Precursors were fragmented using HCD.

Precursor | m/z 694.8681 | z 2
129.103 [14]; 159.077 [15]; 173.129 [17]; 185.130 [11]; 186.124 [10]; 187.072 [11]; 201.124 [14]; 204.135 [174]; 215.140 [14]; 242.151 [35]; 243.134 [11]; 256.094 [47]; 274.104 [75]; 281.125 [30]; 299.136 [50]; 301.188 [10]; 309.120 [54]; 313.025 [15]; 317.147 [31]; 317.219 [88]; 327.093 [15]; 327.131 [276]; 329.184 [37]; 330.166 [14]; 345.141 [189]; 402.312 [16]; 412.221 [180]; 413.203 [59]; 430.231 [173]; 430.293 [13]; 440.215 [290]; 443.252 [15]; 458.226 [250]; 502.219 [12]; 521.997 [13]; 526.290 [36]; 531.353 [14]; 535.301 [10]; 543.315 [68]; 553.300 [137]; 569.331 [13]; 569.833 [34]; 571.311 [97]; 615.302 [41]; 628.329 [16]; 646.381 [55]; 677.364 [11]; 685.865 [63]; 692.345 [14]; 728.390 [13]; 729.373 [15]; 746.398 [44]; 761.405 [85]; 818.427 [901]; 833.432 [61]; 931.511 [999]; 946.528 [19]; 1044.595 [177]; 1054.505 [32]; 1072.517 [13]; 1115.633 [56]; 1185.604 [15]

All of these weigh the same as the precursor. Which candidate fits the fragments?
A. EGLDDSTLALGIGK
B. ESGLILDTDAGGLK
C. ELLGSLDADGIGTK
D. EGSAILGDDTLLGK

D = EGSAILGDDTLLGK. Matched b and y fragment ions: 5 for A, 5 for B, 2 for C and 17 for D.

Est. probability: 99%
Annotation:
  129.103 y1-H2O
  159.077 a2
  185.130 internal-AI
  186.124 y2-H2O
  187.072 b2
  204.135 y2
  215.140 internal-TL
  256.094 b3-H2O
  274.104 b3
  317.147 a4
  317.219 y3
  327.131 b4-H2O
  329.184 internal-GSAI
  330.166 internal-DTL
  345.141 b4
  430.231 a5
  440.215 b5-H2O
  443.252 internal-DTLL
  458.226 b5
  531.353 y5
  543.315 a6
  553.300 b6-H2O
  571.311 b6
  628.329 b7
  646.381 y6
  685.865 precursor-H2O++
  761.405 y7
  818.427 y8
  931.511 y9
  1044.595 y10
  1054.505 b11-H2O
  1072.517 b11
  1115.633 y11
  1185.604 b12